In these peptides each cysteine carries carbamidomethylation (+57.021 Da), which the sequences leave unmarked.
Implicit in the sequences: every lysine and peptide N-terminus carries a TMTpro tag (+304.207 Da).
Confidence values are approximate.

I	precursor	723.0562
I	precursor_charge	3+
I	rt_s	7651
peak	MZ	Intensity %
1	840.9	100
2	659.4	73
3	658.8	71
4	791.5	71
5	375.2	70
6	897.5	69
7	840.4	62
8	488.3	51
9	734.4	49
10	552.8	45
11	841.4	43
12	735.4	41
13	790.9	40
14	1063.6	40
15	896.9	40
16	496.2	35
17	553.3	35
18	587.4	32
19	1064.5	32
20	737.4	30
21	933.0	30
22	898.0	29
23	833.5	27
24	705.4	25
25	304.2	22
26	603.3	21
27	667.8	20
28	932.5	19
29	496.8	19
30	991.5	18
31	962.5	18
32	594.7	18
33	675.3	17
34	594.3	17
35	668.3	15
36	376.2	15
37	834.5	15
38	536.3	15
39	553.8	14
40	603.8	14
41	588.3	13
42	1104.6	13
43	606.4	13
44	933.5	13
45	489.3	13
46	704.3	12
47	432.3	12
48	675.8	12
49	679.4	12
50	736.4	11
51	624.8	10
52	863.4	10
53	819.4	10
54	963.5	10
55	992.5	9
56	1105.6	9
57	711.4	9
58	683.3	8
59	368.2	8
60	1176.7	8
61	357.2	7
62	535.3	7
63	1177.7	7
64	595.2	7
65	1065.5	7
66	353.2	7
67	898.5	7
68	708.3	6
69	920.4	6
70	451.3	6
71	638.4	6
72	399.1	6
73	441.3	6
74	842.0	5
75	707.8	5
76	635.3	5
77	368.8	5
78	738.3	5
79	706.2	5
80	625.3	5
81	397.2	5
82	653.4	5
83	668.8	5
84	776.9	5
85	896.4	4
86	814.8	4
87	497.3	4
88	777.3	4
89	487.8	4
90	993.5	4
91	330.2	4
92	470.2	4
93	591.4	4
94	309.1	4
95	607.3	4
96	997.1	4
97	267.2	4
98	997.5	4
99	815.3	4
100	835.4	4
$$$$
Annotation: 304.2 y2+, 375.2 y3+, 488.3 y4+, 587.4 y5+, 734.4 y6+, 833.5 y7+, 962.5 y8+, 1063.6 y9+, 1176.7 y10+, 535.3 b2+, 606.4 b3+, 863.4 b5+, 991.5 b6+, 1104.6 b7+, 603.3 b8++, 667.8 b9++, 790.9 b11++, 840.9 b12++, 897.5 b13++, 933.0 b14++, 997.1 b15++, 357.2 y3-H2O+, 658.8 b9-H2O++, 376.2 y3+ 13C, 489.3 y4+ 13C, 607.3 b3+ 13C, 834.5 y7+ 13C, 963.5 y8+ 13C, 992.5 b6+ 13C, 1064.5 y9+ 13C, 1105.6 b7+ 13C, 1177.7 y10+ 13C
Rank 1: TEAEQQITEVFVLAER
Conf.: 99%
Monoisotopic mass: 2166.1493 Da; Mass error: -1.2 ppm; Matched intensity: 46%; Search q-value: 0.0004; Protein match: Proliferation marker protein Ki-67 (MKI67, P46013); Precursor neutral mass: 2166.147 Da

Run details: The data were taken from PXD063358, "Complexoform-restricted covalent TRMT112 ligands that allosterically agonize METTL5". Source species: Homo sapiens. Sample details: strain: Ramos; material: cells; extract: streptavidin enrichment of probe-labelled proteins (protein-directed ABPP); method: TMT multiplex, MS3, Orbitrap; multiplexed conditions: DMSO or competitors FWG-1A, FWG-1B, FWG-2A, FWG-2B (50 µM, 3 h) followed by alkyne probes FWG-3A, FWG-3B, FWG-4A, FWG-4B (10 µM, 1 h); fraction: 05. Proteins were subjected to digestion with trypsin. The data were collected using CID fragmentation. Fragment masses are of low resolution, good to about 0.5 m/z.